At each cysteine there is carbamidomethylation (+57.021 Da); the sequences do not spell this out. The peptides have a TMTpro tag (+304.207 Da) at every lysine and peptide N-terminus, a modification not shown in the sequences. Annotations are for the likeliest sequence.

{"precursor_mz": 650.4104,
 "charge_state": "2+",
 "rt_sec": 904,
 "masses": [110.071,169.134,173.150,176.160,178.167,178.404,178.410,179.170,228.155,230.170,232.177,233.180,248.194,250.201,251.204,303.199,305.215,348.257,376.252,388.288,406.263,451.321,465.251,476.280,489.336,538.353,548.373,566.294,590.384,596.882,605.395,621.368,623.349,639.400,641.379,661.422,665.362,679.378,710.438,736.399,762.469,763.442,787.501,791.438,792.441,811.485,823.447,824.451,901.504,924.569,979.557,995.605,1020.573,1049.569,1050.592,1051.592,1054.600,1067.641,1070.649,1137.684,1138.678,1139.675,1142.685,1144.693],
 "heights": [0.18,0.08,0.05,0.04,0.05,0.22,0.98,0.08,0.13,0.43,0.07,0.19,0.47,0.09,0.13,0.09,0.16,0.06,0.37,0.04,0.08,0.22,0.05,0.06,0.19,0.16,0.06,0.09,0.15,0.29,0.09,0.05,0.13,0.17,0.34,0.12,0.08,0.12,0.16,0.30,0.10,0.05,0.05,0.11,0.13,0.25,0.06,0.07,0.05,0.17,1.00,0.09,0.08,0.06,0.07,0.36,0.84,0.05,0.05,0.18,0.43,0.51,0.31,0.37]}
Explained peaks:
- b_1, 376.252
- y_1, 451.321
- y_3, 639.400
- y_6, 924.569
- y_2, 538.353
- y_4, 710.438
- cleaved tag, 305.215
- b_3, 590.384
- b_4, 661.422
- b_5, 762.469
- a_1, 348.257
Proposed sequence: ATLATSK
Estimated confidence: uncertain, 55%
Other possibilities: ALTATSK, outside chance, 35%
Precursor neutral mass: 1298.806 Da

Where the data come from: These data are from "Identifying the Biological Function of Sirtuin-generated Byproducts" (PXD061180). The material is from Homo sapiens. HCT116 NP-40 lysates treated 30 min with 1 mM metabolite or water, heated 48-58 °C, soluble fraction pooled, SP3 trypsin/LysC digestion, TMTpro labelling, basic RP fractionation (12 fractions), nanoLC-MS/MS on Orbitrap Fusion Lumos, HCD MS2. Sample details: strain: HCT116; material: cell lysate; extract: soluble fraction after 48-58 °C heat gradient; multiplexed treatments: water control, O-acetyl-ADP-ribose, ADP-ribose, nicotinamide, NAD, AMP (1 mM each). Protease: trypsin. The fragmentation method was HCD, and the measurements were made on Orbitrap Fusion Lumos.